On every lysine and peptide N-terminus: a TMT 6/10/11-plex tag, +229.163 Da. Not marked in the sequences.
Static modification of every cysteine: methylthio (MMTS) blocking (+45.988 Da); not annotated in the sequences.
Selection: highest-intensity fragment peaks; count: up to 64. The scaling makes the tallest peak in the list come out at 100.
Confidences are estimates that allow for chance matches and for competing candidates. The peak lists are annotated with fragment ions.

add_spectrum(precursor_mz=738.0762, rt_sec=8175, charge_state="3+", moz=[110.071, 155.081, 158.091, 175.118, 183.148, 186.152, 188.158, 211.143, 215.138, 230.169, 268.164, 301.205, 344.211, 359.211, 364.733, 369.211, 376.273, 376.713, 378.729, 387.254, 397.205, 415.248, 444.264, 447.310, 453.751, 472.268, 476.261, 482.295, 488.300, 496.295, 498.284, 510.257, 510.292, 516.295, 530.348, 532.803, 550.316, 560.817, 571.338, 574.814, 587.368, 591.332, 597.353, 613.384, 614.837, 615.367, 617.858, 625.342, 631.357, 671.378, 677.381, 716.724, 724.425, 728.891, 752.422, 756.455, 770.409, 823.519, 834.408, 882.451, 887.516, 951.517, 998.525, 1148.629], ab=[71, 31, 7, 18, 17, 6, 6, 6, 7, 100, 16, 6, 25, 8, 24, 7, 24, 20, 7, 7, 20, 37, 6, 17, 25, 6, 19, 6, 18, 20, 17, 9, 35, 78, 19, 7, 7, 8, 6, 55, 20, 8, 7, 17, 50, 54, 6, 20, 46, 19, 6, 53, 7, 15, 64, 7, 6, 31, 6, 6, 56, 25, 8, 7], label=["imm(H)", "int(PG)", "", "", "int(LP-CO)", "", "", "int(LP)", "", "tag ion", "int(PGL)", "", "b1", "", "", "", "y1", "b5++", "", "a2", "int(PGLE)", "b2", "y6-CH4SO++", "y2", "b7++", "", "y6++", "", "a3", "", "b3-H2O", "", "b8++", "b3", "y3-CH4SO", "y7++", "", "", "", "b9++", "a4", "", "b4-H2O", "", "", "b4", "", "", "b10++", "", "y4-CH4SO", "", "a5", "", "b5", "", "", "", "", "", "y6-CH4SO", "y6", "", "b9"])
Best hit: NATVHPGLELPLM(ox)M(ox)AK
Confidence: secure, 99%
Molecular formula: C92[13C]8H168N22[15N]2O27S2 | Bonds covered: 11 of 15 | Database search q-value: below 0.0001 | Observed mass: 2211.207 Da

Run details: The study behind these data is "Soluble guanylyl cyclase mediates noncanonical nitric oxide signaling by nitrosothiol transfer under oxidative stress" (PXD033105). Species listed for the study: Mus musculus and Rattus norvegicus. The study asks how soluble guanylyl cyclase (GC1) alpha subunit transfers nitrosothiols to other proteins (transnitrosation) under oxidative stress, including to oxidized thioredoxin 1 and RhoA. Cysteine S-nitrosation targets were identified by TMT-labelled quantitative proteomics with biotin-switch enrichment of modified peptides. For digestion, trypsin was used. Acquired on Q Exactive HF.